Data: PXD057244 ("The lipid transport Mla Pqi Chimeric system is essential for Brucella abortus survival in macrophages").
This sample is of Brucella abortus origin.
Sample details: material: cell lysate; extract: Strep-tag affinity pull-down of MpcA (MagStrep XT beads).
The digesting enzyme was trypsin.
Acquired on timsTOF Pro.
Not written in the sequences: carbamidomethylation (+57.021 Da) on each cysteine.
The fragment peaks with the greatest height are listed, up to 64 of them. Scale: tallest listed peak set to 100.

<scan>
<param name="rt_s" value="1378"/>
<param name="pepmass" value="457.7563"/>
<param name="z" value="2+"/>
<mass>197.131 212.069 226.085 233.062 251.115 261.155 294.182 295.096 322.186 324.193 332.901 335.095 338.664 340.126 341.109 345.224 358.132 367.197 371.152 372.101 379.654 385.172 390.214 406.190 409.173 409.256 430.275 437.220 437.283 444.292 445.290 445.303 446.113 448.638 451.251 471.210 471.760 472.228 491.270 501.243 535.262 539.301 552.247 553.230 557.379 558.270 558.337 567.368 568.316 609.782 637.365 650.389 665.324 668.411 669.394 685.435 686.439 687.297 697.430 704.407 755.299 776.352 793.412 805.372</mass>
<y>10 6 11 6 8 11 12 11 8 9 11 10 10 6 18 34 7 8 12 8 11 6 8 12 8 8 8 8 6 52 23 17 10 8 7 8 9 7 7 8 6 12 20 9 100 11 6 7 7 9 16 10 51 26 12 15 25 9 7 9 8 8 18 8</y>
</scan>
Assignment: DNQLVLGR
Reliability: very high, 98%
Mods: none
Chemical formula: C38H67N13O13
Monoisotopic mass: 913.4981 Da
Precursor mass error: -0.1 ppm
Source protein: Transcriptional regulator, Crp/Fnr family (BruAb1_0671, Q57E88)
Ions assigned: b2-H2O at 212.069, b3-H2O at 340.126, b3-NH3 at 341.109, y3 at 345.224, b3 at 358.132, y4 at 444.292, y5 at 557.379, y6-NH3 at 668.411, y6 at 685.435